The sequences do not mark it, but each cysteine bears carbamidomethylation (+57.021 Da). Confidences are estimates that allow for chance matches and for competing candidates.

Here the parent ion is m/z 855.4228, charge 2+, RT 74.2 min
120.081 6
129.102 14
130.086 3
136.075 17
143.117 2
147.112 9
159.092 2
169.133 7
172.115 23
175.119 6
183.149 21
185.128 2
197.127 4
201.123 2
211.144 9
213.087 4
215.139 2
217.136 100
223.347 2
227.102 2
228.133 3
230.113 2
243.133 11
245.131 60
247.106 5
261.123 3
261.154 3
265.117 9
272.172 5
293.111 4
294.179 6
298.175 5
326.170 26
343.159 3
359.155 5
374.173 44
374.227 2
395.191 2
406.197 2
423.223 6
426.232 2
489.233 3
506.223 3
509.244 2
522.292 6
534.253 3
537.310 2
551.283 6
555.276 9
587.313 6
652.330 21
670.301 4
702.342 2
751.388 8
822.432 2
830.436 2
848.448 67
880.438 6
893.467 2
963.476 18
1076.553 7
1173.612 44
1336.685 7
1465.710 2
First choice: MIEYPIDPVTQEFK
Probability: 99%
Other possibilities: -
Formula: C79H120N16O24S
Bond coverage: 12 of 13
From protein: Lymphocyte-specific helicase (Hells, Q60848)
Location: 559-572
Protein's organism: Mus musculus
Cleavage: one end was not made by the enzyme
Ion assignments: 147.112 = y1+ +K; 294.179 = y2+ +F; 423.223 = y3+ +E; 551.283 = y4+ +Q; 652.330 = y5+ +T; 751.388 = y6+ +V; 848.448 = y7+ +P; 963.476 = y8+ +D; 1076.553 = y9+ +I; 1173.612 = y10+ +P; 587.313 = y10++; 1336.685 = y11+ +Y; 1465.710 = y12+ +E; 245.131 = b2+ +MI; 374.173 = b3+ +E; 129.102 = y1-H2O+; 130.086 = y1-NH3+; 406.197 = y3-NH3+; 534.253 = y4-NH3+; 830.436 = y7-H2O+; 217.136 = a2+; 169.133 = int PV-CO; 183.149 = int PI-CO; 197.127 = int PV; 201.123 = int VT; 211.144 = int PI; 213.087 = int DP; 215.139 = int IE-CO; 230.113 = int TQ; 243.133 = int IE; 261.123 = int YP; 265.117 = int EY-CO; 293.111 = int EY; 298.175 = int PVT; 326.170 = int PID; 359.155 = int TQE; 426.232 = int PVTQ; 489.233 = int YPID; 506.223 = int TQEF; 522.292 = int PIDPV; 555.276 = int PVTQE; 702.342 = int PVTQEF; 120.081 = Imm-F; 136.075 = Imm-Y

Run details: The sample derives from Mus musculus. Recorded for this sample: material: male germ cells; fraction: fraction 2. Proteins were subjected to digestion with trypsin. Acquired on Q Exactive HF with HCD.